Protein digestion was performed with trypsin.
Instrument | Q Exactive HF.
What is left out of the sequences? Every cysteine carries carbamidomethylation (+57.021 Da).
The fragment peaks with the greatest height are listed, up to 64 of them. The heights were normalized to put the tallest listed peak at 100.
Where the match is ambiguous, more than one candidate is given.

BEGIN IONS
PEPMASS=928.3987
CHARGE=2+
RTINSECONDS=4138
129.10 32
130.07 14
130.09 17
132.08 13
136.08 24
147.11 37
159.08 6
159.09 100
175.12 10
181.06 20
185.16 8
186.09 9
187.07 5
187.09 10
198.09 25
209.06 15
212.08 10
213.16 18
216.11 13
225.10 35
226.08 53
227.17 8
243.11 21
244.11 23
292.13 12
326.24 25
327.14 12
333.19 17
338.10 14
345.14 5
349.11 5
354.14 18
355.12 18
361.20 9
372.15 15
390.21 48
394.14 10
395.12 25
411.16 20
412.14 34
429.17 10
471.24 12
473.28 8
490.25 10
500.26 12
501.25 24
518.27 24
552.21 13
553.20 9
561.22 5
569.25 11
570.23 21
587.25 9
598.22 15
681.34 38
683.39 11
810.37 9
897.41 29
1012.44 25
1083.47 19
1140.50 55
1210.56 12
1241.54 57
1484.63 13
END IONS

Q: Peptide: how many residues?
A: 16 residues long.

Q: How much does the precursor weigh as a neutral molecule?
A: 1854.783 Da [(m/z − 1.00728) × 2].

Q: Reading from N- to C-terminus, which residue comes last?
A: Residue: lysine (K).

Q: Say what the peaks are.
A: y1 +K (147.11), y2 +W (333.19), y3 +G (390.21), y4 +Q (518.27), y6 +EY (810.37), y7 +S (897.41), y8 +D (1012.44), y9 +A (1083.47), y10 +G (1140.50), y11 +T (1241.54), y13 +GW (1484.63), b2 +QN (243.11), b3 +E (372.15), b4 +G (429.17), y1-H2O (129.10), y1-NH3 (130.09), y4-H2O (500.26), y4-NH3 (501.25), b2-H2O (225.10), b2-NH3 (226.08), b3-H2O (354.14), b3-NH3 (355.12), b4-H2O (411.16), b4-NH3 (412.14), b5-NH3 (598.22), internal TG (159.08), internal QG (186.09), internal EG (187.07), internal GW-CO (216.11), internal GW (244.11), internal YQ (292.13), imm Y (136.08), imm W (159.09)

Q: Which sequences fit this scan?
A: {"QNEGWTGADSEYQGWK": "99%"}

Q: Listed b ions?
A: b2, b3 and b4.